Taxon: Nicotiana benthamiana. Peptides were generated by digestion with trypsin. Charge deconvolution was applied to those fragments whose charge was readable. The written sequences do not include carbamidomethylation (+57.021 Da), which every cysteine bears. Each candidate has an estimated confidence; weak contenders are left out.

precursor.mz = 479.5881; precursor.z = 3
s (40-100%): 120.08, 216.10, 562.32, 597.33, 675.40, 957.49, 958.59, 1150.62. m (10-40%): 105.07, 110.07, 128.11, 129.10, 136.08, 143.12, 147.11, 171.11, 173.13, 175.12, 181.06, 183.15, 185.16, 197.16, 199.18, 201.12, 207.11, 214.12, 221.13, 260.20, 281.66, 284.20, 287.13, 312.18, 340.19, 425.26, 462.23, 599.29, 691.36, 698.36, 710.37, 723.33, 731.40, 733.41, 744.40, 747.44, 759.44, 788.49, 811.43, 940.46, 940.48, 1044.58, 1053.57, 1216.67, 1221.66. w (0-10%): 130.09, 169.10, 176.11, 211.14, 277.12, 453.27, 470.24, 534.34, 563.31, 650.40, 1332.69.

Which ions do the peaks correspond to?
110.07: H immonium, 175.12: y1, 216.10: b2, 287.13: b3, 340.19: int(PLE), 453.27: int(PLEL), 462.23: y4, 599.29: y5, 698.36: y6, 940.48: y8, 1053.57: y9, 1150.62: y10, 1221.66: y11, 1332.69: y12-NH3

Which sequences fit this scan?
SQAPLELVHN(+0.98)ATR [fairly confident]

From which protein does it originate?
WD repeat-containing protein 70 (LOC104215818, A0A1U7V7A7, Nicotiana sylvestris), residues 25 to 37; number of other genes with the same peptide: 2.

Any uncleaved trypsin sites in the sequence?
None.